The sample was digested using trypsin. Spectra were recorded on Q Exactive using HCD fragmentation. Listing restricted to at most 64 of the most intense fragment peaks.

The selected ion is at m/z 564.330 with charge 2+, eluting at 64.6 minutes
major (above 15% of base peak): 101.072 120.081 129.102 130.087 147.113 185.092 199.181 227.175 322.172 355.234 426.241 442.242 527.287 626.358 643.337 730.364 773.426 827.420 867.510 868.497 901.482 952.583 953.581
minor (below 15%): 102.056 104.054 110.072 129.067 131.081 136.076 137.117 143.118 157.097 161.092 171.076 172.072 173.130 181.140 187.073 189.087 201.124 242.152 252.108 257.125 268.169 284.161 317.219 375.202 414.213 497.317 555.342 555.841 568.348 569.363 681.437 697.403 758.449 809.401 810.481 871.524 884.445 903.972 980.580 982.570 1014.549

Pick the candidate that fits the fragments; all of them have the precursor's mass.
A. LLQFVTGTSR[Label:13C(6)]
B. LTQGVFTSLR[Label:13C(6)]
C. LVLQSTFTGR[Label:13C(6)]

A, that is, LLQFVTGTSR[Label:13C(6)].

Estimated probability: 0.99
Fragment ions: y7 at 773.426; a2 at 199.181; Imm-Q at 101.072; y5 at 527.287; y8 at 901.482; y6 at 626.358; y8-18^2 at 442.242; y4 at 426.241; Imm-F at 120.081; b2 at 227.175; b3 at 355.234; y8-17 at 884.445; y1 at 181.140; y9 at 1014.549; int(QFV) at 375.202; y2 at 268.169